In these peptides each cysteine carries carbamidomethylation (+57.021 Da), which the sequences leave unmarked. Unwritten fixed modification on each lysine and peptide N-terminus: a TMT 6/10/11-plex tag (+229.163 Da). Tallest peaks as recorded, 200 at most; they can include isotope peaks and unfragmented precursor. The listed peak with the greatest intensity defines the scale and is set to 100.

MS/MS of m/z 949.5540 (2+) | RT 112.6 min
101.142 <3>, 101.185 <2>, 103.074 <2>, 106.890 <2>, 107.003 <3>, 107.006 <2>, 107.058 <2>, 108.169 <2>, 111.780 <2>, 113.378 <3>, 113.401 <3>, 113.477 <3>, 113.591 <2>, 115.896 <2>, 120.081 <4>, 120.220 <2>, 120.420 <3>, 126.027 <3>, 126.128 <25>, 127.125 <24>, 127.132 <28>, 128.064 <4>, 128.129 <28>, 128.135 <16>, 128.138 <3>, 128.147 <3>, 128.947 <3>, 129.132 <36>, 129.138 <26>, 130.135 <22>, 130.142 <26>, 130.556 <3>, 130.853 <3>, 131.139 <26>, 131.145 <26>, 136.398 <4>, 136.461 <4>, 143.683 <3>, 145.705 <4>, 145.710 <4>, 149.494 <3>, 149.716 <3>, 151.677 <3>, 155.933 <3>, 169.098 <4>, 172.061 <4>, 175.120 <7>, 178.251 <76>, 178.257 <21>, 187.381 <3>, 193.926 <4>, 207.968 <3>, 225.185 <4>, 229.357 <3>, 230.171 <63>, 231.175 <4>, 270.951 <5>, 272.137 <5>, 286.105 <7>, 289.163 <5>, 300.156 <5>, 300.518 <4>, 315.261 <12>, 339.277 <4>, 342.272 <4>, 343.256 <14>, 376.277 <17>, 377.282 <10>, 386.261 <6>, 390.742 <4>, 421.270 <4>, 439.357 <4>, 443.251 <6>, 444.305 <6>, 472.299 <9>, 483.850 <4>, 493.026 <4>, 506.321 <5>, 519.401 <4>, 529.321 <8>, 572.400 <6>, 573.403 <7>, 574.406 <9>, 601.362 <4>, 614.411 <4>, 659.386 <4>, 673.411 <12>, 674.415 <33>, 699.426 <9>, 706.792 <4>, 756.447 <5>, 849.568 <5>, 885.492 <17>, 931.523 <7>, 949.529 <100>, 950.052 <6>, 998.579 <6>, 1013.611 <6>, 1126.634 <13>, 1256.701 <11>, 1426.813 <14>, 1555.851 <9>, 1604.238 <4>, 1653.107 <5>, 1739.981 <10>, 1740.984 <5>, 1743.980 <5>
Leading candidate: IEGLGGELQIISGINR (99%)
Modified residues: only the fixed ones; Intensity explained: 49%; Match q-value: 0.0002; Protein: Histidine kinase (Dhaf_0099, B8FY63); Taxon: Desulfitobacterium hafniense; Order not shown by the fragments: I11-I14
Labelled peaks:
* 126.13 = tag reporter
* 127.13 = tag reporter
* 127.13 = tag reporter
* 128.13 = tag reporter
* 128.14 = tag reporter
* 128.14 = tag reporter
* 129.13 = tag reporter
* 129.14 = tag reporter
* 130.14 = tag reporter
* 130.14 = tag reporter
* 131.14 = tag reporter
* 131.15 = tag reporter
* 175.12 = y1
* 230.17 = cleaved tag
* 231.18 = cleaved tag M+1
* 272.14 = y2-17
* 289.16 = y2
* 300.16 = internal EGL
* 315.26 = a1
* 343.26 = b1
* 444.31 = a2
* 472.30 = b2
* 529.32 = b3
* 659.39 = y6
* 699.43 = b5
* 756.45 = b6
* 885.49 = b7
* 998.58 = b8
* 1013.61 = y9
* 1126.63 = b9
* 1256.70 = y12
* 1426.81 = y14
* 1555.85 = y15

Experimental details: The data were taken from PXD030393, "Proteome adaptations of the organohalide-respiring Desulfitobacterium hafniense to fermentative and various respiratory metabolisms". The sample under study is from Desulfitobacterium hafniense DCB-2. Sample details: strain: DCB-2; material: cells; extract: OFF-Gel peptide fraction; fraction: 02. Cleavage enzyme: trypsin. Instrument: Orbitrap Fusion Lumos, HCD.